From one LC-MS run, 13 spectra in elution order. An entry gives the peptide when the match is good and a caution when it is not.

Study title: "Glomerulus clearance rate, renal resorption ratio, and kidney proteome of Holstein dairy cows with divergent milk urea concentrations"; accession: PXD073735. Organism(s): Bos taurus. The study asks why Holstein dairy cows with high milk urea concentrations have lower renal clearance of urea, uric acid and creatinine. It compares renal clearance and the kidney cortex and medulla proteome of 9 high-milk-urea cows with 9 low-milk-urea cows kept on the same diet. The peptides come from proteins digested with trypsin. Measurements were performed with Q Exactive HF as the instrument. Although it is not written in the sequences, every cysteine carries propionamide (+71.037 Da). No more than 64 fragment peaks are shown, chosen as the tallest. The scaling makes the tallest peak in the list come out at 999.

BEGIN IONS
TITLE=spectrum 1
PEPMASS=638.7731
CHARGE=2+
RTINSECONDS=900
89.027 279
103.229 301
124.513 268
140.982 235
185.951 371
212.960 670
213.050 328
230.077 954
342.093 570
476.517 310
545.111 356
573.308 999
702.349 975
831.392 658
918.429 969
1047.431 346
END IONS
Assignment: DNESEEGNGGIR (prob. 0.90)
Error: -0.9 ppm | Share of listed intensity explained: 63% | Bond coverage: 5 of 11 | Protein: Solute carrier family 12 member 1 (SLC12A1, A0AAA9RWL3) | Protein positions: 847-858
Ions assigned: 213.050: b(2)-NH3, 230.077: b(2), 342.093: b(3)-NH3, 573.308: y(6), 702.349: y(7), 831.392: y(8), 918.429: y(9)

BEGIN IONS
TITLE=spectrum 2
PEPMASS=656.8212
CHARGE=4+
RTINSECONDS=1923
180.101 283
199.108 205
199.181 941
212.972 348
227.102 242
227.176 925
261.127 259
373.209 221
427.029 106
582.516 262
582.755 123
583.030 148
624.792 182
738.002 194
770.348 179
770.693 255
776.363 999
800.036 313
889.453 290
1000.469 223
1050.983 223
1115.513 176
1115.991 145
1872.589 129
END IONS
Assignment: LLAPETETHQQETQELEENKEK (prob. 0.90)
Error: -2.1 ppm | Share of listed intensity explained: 65% | Bond coverage: 7 of 21 | Protein: TOR1AIP2 protein (TOR1AIP2, A5PKH0) | Protein positions: 178-199
Ions assigned: 199.108: internal PE-CO, 199.181: a(2), 227.102: internal PE, 227.176: b(2), 582.516: y(19)(4+), 776.363: y(6), 800.036: y(20)(3+), 889.453: y(7), 1000.469: y(16)(2+), 1050.983: y(17)(2+), 1115.513: y(18)(2+)

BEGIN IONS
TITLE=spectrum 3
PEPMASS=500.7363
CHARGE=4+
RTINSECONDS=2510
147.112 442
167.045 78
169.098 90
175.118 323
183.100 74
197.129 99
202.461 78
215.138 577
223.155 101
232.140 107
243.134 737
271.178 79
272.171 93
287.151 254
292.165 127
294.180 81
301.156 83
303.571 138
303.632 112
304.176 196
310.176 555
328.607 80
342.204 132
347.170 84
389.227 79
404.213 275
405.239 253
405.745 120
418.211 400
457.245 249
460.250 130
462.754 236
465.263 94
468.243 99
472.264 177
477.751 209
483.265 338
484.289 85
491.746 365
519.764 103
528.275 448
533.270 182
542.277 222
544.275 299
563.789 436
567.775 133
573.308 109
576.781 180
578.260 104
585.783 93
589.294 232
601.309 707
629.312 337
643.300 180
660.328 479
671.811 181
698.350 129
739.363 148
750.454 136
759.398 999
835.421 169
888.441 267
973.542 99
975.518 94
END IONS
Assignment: FRPAEPHFTSDGNSFYK (prob. 0.99)
Error: -3.2 ppm | Share of listed intensity explained: 36% | Bond coverage: 14 of 16 | Protein: Dipeptidyl peptidase 4 (DPP4, P81425) | Protein positions: 356-372
Ions assigned: 147.112: y(1), 287.151: b(2)-NH3, 292.165: y(2)-H2O, 301.156: b(5)(2+), 304.176: b(2), 310.176: y(2), 418.211: b(7)(2+), 457.245: y(3), 472.264: b(4), 491.746: b(8)(2+), 533.270: b(9)-H2O(2+), 542.277: b(9)(2+), 544.275: y(4), 576.781: b(10)-H2O(2+), 585.783: b(10)(2+), 601.309: b(5), 643.300: b(11)(2+), 671.811: b(12)(2+), 698.350: b(6), 835.421: b(7)
Likely also present: IEVAELDGR, charge 2, m/z 501.27; its peaks: 175.118: y(1), 232.140: y(2), 243.134: b(2), 342.204: b(3), 460.250: y(4), 589.294: y(5), 660.328: y(6), 759.398: y(7), 888.441: y(8)

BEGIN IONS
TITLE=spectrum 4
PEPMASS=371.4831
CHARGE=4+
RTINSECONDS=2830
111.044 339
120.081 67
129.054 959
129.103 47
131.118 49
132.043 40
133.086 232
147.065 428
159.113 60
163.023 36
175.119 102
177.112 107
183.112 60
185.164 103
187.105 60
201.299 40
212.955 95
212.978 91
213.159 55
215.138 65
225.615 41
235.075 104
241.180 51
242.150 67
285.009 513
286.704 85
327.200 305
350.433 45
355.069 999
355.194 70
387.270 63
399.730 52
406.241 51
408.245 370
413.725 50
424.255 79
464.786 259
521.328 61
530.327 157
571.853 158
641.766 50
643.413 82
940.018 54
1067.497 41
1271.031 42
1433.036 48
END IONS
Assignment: QVITLLNELKRR (prob. 0.99)
Error: -0.6 ppm | Share of listed intensity explained: 17% | Bond coverage: 6 of 11 | Protein: Acetyl-CoA acyltransferase 1 (ACAA1, Q3ZC41) | Protein positions: 386-397
Ions assigned: 175.119: y(1), 286.704: y(4)(2+), 399.730: y(6)-NH3(2+), 408.245: y(6)(2+), 424.255: b(4)-H2O, 464.786: y(7)(2+), 521.328: y(8)(2+), 571.853: y(9)(2+)

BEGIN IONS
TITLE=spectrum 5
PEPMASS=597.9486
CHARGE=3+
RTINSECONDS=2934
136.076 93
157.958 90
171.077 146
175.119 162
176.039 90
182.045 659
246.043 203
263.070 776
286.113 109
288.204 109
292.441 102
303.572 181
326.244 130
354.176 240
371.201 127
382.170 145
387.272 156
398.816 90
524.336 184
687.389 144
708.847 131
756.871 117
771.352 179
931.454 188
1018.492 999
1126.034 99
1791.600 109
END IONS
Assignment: DM[Oxidation]LGGNGISDEYHVIR (prob. 0.99)
Error: -1.0 ppm | Share of listed intensity explained: 55% | Bond coverage: 9 of 15 | Protein: Glutaryl-CoA dehydrogenase, mitochondrial (GCDH, Q2KHZ9) | Protein positions: 387-402
Ions assigned: 136.076: Y immonium, 175.119: y(1), 263.070: b(2), 286.113: internal GGNG, 288.204: y(2), 387.272: y(3), 524.336: y(4), 687.389: y(5), 708.847: y(13)(2+), 756.871: y(14)-NH3(2+), 931.454: y(7), 1018.492: y(8)

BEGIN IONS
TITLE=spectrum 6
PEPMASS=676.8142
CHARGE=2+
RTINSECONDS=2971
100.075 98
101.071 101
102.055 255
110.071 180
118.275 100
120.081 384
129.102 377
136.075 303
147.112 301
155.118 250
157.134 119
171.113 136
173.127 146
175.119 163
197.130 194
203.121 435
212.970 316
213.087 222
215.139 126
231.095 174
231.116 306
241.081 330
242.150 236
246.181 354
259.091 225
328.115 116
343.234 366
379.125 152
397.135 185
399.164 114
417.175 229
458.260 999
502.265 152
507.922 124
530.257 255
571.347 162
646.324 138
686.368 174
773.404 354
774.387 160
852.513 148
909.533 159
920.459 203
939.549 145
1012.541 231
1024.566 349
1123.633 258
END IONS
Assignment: EESSFSDIPDVK (prob. 0.99)
Error: -0.4 ppm | Share of listed intensity explained: 40% | Bond coverage: 8 of 11 | Protein: Volume-regulated anion channel subunit LRRC8D (LRRC8D, A4IFE5) | Protein positions: 402-413
Ions assigned: 102.055: a(1), 120.081: F immonium, 129.102: y(1)-H2O, 147.112: y(1), 231.095: a(2), 241.081: b(2)-H2O, 246.181: y(2), 259.091: b(2), 328.115: b(3)-H2O, 458.260: y(4), 571.347: y(5), 686.368: y(6), 773.404: y(7), 920.459: y(8)

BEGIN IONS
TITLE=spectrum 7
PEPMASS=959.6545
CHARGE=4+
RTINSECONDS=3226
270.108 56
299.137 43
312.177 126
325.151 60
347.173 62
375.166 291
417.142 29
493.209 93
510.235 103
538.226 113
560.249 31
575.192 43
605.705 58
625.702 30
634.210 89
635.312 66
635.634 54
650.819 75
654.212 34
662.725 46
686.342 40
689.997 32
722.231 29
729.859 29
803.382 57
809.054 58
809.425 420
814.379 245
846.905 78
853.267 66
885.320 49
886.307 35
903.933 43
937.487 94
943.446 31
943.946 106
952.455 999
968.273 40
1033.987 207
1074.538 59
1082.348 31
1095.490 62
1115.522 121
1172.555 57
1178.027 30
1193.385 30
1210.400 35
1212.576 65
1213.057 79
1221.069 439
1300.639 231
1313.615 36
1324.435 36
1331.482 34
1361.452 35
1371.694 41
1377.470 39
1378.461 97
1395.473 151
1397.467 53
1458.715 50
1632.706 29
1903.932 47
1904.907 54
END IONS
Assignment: DGPMCM[Oxidation]MDNQGGAPNYYPNSFSAPEHQPSALEHR (prob. 0.50); else DGPM[Oxidation]CMMDNQGGAPNYYPNSFSAPEHQPSALEHR (prob. 0.40); else DGPMCMM[Oxidation]DNQGGAPNYYPNSFSAPEHQPSALEHR (prob. 0.05)
Protein: Catalase (CAT, P00432) | Protein positions: 389-422
Ions assigned, taking the likeliest candidate: 270.108: b(3), 299.137: internal PNS, 312.177: y(2), 375.166: internal PNY, 538.226: internal PNYY, 575.192: b(5), 635.312: y(17)(3+), 650.819: y(11)(2+), 686.342: y(12)(2+), 722.231: b(6), 729.859: y(13)(2+), 803.382: y(14)(2+), 809.425: y(7), 814.379: y(21)(3+), 846.905: y(15)(2+), 853.267: b(7), 903.933: y(16)(2+), 937.487: y(8), 943.446: y(17)-H2O(2+), 943.946: y(17)-NH3(2+), 952.455: y(17)(2+), 1033.987: y(18)(2+), 1074.538: y(9), 1082.348: b(9), 1115.522: y(19)(2+), 1172.555: y(20)(2+), 1193.385: b(10)-NH3, 1210.400: b(10), 1212.576: y(21)-NH3(2+), 1221.069: y(21)(2+), 1300.639: y(11), 1313.615: y(24)(2+), 1324.435: b(12), 1331.482: b(13)-CH4SO, 1371.694: y(12), 1377.470: b(13)-H2O, 1378.461: b(13)-NH3, 1395.473: b(13), 1458.715: y(13), 1903.932: y(17)

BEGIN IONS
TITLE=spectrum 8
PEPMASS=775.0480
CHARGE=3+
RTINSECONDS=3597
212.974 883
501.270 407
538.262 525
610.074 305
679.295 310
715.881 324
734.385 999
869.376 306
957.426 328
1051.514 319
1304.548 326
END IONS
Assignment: EGHTLPVPGYNSNQQLSPASNL (prob. 0.60); else something unlisted (prob. 0.40)
Ions assigned: 501.270: y(5), 538.262: b(5), 734.385: b(7), 1051.514: b(10)

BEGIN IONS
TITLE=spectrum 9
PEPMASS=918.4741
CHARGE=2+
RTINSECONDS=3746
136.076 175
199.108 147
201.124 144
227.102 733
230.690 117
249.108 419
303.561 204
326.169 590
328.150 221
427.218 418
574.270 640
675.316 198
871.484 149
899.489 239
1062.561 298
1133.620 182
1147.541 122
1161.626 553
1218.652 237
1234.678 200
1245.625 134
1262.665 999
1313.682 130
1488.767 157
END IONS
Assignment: RGQETLTLYVTPEVTE (prob. 0.90)
Error: +1.3 ppm | Share of listed intensity explained: 85% | Bond coverage: 6 of 15 | Protein: Serine protease HTRA2, mitochondrial (HTRA2, A0JNK3) | Protein positions: 443-458
Ions assigned: 136.076: Y immonium, 199.108: internal TP, 201.124: internal VT, 227.102: internal PE, 249.108: y(2), 326.169: internal PEV, 328.150: internal TPE, 427.218: internal VTPE, 574.270: y(5), 675.316: y(6), 899.489: b(8), 1062.561: b(9), 1161.626: b(10), 1234.678: a(11), 1245.625: b(11)-NH3, 1262.665: b(11), 1488.767: b(13)

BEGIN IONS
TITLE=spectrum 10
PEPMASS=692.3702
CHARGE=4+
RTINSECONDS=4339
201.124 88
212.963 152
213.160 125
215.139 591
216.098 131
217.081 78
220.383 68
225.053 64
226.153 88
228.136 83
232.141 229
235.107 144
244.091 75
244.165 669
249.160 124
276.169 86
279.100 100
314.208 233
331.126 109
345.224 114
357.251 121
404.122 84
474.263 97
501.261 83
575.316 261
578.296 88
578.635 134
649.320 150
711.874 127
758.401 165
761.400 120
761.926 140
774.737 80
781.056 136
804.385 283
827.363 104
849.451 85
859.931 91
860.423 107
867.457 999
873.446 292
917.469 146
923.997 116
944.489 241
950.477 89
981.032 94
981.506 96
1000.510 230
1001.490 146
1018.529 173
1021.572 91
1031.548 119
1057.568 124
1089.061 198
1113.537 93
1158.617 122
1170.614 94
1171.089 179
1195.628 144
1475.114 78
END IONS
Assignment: TIVLYDTNLPDVSAKDFEKVELTR (prob. 0.90)
Error: +1.1 ppm | Share of listed intensity explained: 35% | Bond coverage: 11 of 23 | Protein: Ketohexokinase (Fructokinase) (KHK, Q0II75) | Protein positions: 154-177
Ions assigned: 215.139: b(2), 249.160: y(6)(3+), 276.169: y(2), 314.208: b(3), 331.126: internal DTN, 501.261: y(4)-NH3, 578.635: y(15)(3+), 711.874: y(12)(2+), 867.457: y(15)(2+), 873.446: b(16)(2+), 923.997: y(16)(2+), 981.032: y(17)(2+), 1021.572: y(8), 1031.548: y(18)(2+), 1089.061: y(19)(2+)

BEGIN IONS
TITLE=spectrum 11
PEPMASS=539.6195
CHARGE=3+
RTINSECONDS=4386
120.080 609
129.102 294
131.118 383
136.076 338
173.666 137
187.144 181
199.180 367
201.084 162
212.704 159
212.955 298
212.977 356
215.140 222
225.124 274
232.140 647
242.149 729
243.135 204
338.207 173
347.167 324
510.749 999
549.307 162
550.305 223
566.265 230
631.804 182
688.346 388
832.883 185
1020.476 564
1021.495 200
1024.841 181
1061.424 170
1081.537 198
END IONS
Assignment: LQLLEPFDKWDGR (prob. 0.90)
Error: +0.5 ppm | Share of listed intensity explained: 58% | Bond coverage: 5 of 12 | Protein: Aconitate hydratase, mitochondrial (ACO2, P20004) | Protein positions: 565-577
Ions assigned: 120.080: F immonium, 215.140: internal LE-CO, 225.124: b(2)-NH3, 232.140: y(2), 242.149: b(2), 243.135: internal LE, 338.207: b(3)-NH3, 347.167: y(3), 510.749: y(8)(2+), 566.265: y(9)-H2O(2+), 631.804: y(10)(2+), 688.346: y(11)(2+), 1020.476: y(8)

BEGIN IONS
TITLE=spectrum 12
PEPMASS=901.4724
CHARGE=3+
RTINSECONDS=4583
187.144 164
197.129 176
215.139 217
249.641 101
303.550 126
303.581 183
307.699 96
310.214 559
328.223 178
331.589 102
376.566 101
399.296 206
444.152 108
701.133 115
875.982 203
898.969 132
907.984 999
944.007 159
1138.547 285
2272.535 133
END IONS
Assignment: LTLVCESAPGPITM[Oxidation]DLTGDLEALKK (prob. 0.60); else something unlisted (prob. 0.40)
Ions assigned: 187.144: a(2), 197.129: b(2)-H2O, 215.139: b(2), 310.214: b(3)-H2O, 328.223: b(3), 875.982: y(17)-CH4SO(2+), 898.969: y(17)-H2O(2+), 907.984: y(17)(2+), 1138.547: y(21)(2+)

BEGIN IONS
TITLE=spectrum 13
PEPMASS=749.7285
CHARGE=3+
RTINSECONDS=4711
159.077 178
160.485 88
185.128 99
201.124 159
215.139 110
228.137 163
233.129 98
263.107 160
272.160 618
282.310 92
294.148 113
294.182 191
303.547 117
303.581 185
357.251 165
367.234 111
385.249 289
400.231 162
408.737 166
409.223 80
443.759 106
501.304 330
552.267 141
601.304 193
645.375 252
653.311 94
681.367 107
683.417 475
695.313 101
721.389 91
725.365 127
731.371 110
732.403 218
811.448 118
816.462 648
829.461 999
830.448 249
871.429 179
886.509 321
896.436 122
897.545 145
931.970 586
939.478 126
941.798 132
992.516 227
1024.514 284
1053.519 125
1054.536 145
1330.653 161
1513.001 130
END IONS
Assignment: SALIPPVEETAFYPSPYPIR (prob. 0.90)
Error: +0.6 ppm | Share of listed intensity explained: 40% | Bond coverage: 7 of 19 | Protein: Presenilin-associated rhomboid-like protein, mitochondrial (PARL, Q2KHV4) | Protein positions: 75-94
Ions assigned: 159.077: b(2), 272.160: b(3), 294.182: internal PPV, 357.251: a(4), 367.234: b(4)-H2O, 385.249: b(4), 552.267: internal PPVEE, 645.375: y(5), 653.311: internal PPVEET, 732.403: y(6), 811.448: y(7)-H2O, 829.461: y(7), 931.970: y(16)(2+), 992.516: y(8)